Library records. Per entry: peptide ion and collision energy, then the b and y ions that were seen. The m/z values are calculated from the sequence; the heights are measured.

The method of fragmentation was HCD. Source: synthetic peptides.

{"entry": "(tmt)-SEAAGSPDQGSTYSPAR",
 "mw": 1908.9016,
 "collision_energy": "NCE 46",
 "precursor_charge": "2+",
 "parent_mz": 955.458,
 "peak_list": {"175.119": [62, "y1"],"246.156": [3, "y2"],"317.202": [52, "b1"],"343.209": [29, "y3"],"430.241": [14, "y4"],"446.245": [100, "b2"],"517.282": [64, "b3"],"588.319": [41, "b4"],"593.304": [10, "y5"],"645.341": [51, "b5"],"694.352": [6, "y6"],"732.373": [49, "b6"],"781.384": [3, "y7"],"838.405": [8, "y8"],"944.452": [20, "b8"],"966.464": [35, "y9"],"1072.511": [2, "b9"],"1178.544": [6, "y11"],"1393.634": [2, "y14"],"1464.671": [3, "y15"]}}

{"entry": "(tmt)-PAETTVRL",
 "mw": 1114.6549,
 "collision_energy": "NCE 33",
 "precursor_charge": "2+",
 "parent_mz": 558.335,
 "peak_list": {"132.102": [3, "y1"],"288.203": [7, "y2"],"387.271": [7, "y3"],"398.260": [3, "b2"],"488.319": [34, "y4"],"492.787": [100, "b7^2+"],"527.303": [17, "b3"],"589.367": [10, "y5"],"628.350": [52, "b4"],"729.398": [48, "b5"],"789.446": [3, "y7"],"828.466": [24, "b6"]}}

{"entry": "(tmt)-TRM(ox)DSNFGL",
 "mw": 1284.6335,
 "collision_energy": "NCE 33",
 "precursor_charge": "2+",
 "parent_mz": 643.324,
 "peak_list": {"132.102": [12, "y1"],"189.123": [26, "y2"],"331.218": [5, "b1"],"336.192": [19, "y3"],"375.194": [100, "b4^2+"],"418.710": [7, "b5^2+"],"475.732": [39, "b6^2+"],"487.319": [5, "b2"],"537.267": [11, "y5"],"549.266": [51, "b7^2+"],"577.777": [63, "b8^2+"],"749.381": [11, "b4"],"950.456": [12, "b6"],"1097.525": [3, "b7"],"1154.546": [2, "b8"]}}

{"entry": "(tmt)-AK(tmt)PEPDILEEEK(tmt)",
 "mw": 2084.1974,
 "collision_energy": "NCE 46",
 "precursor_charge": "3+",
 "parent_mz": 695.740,
 "peak_list": {"301.207": [27, "b1"],"329.736": [15, "b2^2+"],"376.276": [31, "y1"],"378.263": [1, "b3^2+"],"442.784": [26, "b4^2+"],"491.310": [5, "b5^2+"],"505.318": [18, "y2"],"548.824": [100, "b6^2+"],"605.366": [5, "b7^2+"],"634.361": [16, "y3"],"658.465": [19, "b2"],"661.908": [2, "b8^2+"],"726.429": [4, "b9^2+"],"763.404": [18, "y4"],"876.488": [11, "y5"],"884.561": [5, "b4"],"989.572": [5, "y6"],"1096.640": [10, "b6"],"1201.651": [4, "y8"],"1427.747": [2, "y10"]}}

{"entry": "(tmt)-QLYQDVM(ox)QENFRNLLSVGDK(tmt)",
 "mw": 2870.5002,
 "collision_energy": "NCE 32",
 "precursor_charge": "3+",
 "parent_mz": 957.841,
 "peak_list": {"358.229": [54, "b1"],"376.276": [100, "y1"],"471.313": [31, "b2"],"548.324": [23, "y3"],"634.376": [15, "b3"],"734.425": [31, "y5"],"746.428": [23, "y11^2+"],"762.435": [8, "b4"],"847.509": [15, "y6"],"877.462": [54, "b5"],"976.530": [15, "b6"],"998.030": [23, "y15^2+"],"1248.623": [15, "b19^2+"],"1257.647": [8, "y19^2+"]}}

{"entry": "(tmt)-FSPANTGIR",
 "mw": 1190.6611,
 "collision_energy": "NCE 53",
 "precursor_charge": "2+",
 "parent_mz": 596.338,
 "peak_list": {"175.119": [96, "y1"],"288.203": [6, "y2"],"345.224": [13, "y3"],"377.239": [73, "b1"],"446.272": [30, "y4"],"464.271": [100, "b2"],"560.315": [5, "y5"],"561.323": [6, "b3"],"631.352": [5, "y6"],"632.361": [34, "b4"],"728.405": [11, "y7"],"746.403": [13, "b5"],"815.437": [4, "y8"]}}

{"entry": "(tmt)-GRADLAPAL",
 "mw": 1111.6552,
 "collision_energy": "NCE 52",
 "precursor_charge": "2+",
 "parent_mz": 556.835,
 "peak_list": {"132.102": [3, "y1"],"203.139": [4, "y2"],"287.192": [3, "b1"],"300.192": [4, "y3"],"315.182": [100, "b4^2+"],"371.229": [5, "y4"],"371.724": [5, "b5^2+"],"407.243": [2, "b6^2+"],"443.293": [3, "b2"],"514.330": [3, "b3"],"629.357": [27, "b4"],"742.441": [6, "b5"],"813.478": [1, "b6"]}}

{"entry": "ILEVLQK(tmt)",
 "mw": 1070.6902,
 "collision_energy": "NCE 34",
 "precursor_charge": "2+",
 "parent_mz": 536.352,
 "peak_list": {"227.175": [65, "b2"],"356.218": [45, "b3"],"376.276": [79, "y1"],"455.286": [12, "b4"],"504.334": [100, "y2"],"617.418": [91, "y3"],"716.487": [41, "y4"],"845.529": [45, "y5"]}}

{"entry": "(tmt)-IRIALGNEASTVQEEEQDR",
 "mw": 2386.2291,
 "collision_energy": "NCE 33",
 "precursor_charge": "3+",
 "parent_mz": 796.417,
 "peak_list": {"175.119": [45, "y1"],"290.146": [5, "y2"],"418.204": [20, "y3"],"467.199": [10, "y7^2+"],"484.316": [15, "b7^2+"],"547.247": [20, "y4"],"548.837": [100, "b8^2+"],"584.356": [80, "b9^2+"],"627.872": [60, "b10^2+"],"676.290": [30, "y5"],"678.396": [70, "b11^2+"],"727.930": [40, "b12^2+"],"791.959": [35, "b13^2+"],"805.332": [50, "y6"],"856.481": [20, "b14^2+"],"921.002": [15, "b15^2+"],"933.391": [75, "y7"],"985.523": [10, "b16^2+"],"1032.459": [25, "y8"],"1096.668": [10, "b8"],"1107.066": [20, "b18^2+"],"1133.507": [25, "y9"],"1167.705": [5, "b9"],"1220.539": [25, "y10"],"1254.737": [5, "b10"],"1291.576": [15, "y11"]}}

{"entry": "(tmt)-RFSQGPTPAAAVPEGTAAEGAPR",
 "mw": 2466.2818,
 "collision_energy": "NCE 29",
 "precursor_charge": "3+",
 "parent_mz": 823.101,
 "peak_list": {"272.172": [2, "y2"],"400.230": [7, "y4"],"403.230": [1, "b5^2+"],"451.756": [1, "b6^2+"],"502.280": [8, "b7^2+"],"528.259": [19, "y11^2+"],"529.273": [3, "y5"],"550.806": [2, "b8^2+"],"577.794": [2, "y12^2+"],"586.325": [21, "b9^2+"],"600.310": [3, "y6"],"621.843": [44, "b10^2+"],"657.362": [80, "b11^2+"],"671.347": [5, "y7"],"706.896": [42, "b12^2+"],"748.430": [1, "b4"],"772.395": [3, "y8"],"805.452": [2, "b5"],"819.944": [1, "b14^2+"],"829.416": [15, "y9"],"958.459": [8, "y10"],"1003.552": [7, "b7"],"1055.512": [100, "y11"],"1154.580": [8, "y12"],"1171.642": [1, "b9"],"1225.617": [6, "y13"],"1242.679": [2, "b10"],"1296.654": [4, "y14"],"1313.716": [10, "b11"],"1367.691": [1, "y15"],"1412.785": [11, "b12"],"1464.744": [3, "y16"]}}

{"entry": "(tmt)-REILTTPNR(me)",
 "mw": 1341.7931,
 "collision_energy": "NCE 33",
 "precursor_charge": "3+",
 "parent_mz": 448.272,
 "peak_list": {"189.135": [61, "y1"],"193.639": [18, "b1^2+"],"200.619": [19, "y3^2+"],"251.143": [5, "y4^2+"],"258.161": [57, "b2^2+"],"303.178": [5, "y2"],"314.703": [21, "b3^2+"],"371.245": [24, "b4^2+"],"386.271": [4, "b1"],"400.230": [100, "y3"],"421.768": [30, "b5^2+"],"472.292": [53, "b6^2+"],"501.278": [49, "y4"],"515.314": [4, "b2"],"520.819": [4, "b7^2+"],"577.840": [43, "b8^2+"],"602.326": [76, "y5"],"628.398": [6, "b3"],"715.410": [18, "y6"],"741.482": [4, "b4"],"828.494": [13, "y7"],"943.577": [6, "b6"],"957.536": [4, "y8"]}}

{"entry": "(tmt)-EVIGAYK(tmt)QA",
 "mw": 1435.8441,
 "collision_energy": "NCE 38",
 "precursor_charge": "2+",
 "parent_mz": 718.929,
 "peak_list": {"218.114": [2, "y2"],"359.213": [100, "b1"],"458.281": [79, "b2"],"571.365": [44, "b3"],"575.371": [27, "y3"],"610.376": [36, "b7^2+"],"628.387": [26, "b4"],"674.405": [23, "b8^2+"],"699.424": [33, "b5"],"738.435": [21, "y4"],"809.472": [13, "y5"],"862.487": [17, "b6"],"866.493": [51, "y6"],"979.577": [30, "y7"],"1078.646": [20, "y8"]}}

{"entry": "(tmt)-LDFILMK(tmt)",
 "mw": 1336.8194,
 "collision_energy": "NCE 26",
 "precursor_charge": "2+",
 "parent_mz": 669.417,
 "peak_list": {"343.254": [37, "b1"],"376.276": [36, "y1"],"458.281": [100, "b2"],"507.316": [35, "y2"],"605.350": [18, "b3"],"620.400": [43, "y3"],"718.434": [38, "b4"],"733.484": [25, "y4"],"831.518": [29, "b5"],"880.553": [81, "y5"],"962.558": [15, "b6"],"995.580": [32, "y6"]}}